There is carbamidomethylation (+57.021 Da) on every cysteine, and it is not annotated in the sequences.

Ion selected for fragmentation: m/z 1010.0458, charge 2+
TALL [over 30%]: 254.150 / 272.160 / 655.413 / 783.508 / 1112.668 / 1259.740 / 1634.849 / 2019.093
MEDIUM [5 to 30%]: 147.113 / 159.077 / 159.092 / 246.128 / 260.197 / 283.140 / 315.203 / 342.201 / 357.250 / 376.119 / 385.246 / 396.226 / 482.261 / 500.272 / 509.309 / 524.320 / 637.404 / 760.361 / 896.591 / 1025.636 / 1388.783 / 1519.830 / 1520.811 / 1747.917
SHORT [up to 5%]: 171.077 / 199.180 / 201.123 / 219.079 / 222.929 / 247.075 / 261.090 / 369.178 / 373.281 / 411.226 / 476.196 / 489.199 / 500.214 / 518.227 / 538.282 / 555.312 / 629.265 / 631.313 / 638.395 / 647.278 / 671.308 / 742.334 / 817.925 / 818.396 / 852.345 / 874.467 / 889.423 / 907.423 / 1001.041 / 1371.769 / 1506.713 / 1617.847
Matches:
1) ASLIDMEFSEIKPGQLLK (confidence 99%)
Error: +0.6 ppm; Explained intensity: 87%; Bonds covered: 14 of 17; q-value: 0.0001; Measured neutral mass: 2018.077 Da; Residues whose order the peaks leave open: A1-S2, P13-Q15
Peak assignments:
655.41: y(6)+
254.15: b(3)-H2O+
1634.85: y(14)+
1259.74: y(11)+
1112.67: y(10)+
2019.09: p+
783.51: y(7)+
272.16: b(3)+
1388.78: y(12)+
500.27: b(5)+
896.59: y(8)+
147.11: y(1)+
1025.64: y(9)+
1519.83: y(13)+
396.23: internal PGQL
260.20: y(2)+
342.20: internal LID
283.14: internal PGQ
1747.92: y(15)+
357.25: a(4)+
482.26: b(5)-H2O+
760.36: b(7)+
385.25: b(4)+
509.31: internal PGQLL
376.12: internal DME
159.08: b(2)+
219.08: internal DM-CO
817.93: y(14)++
907.42: b(8)+
373.28: y(3)+
1001.04: p-H2O++
201.12: internal SL
889.42: b(8)-H2O+
247.08: internal DM
631.31: b(6)+
261.09: internal ME
638.40: y(6)-NH3+
489.20: internal IDME
874.47: y(15)++

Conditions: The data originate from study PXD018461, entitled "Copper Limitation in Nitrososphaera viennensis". The sample comes from Nitrososphaera viennensis EN76. Protease for the digest: trypsin. MS/MS acquired on Q Exactive Plus. These are deconvoluted peaks, so an ion of higher charge, the precursor included, can appear at its 1+ m/z.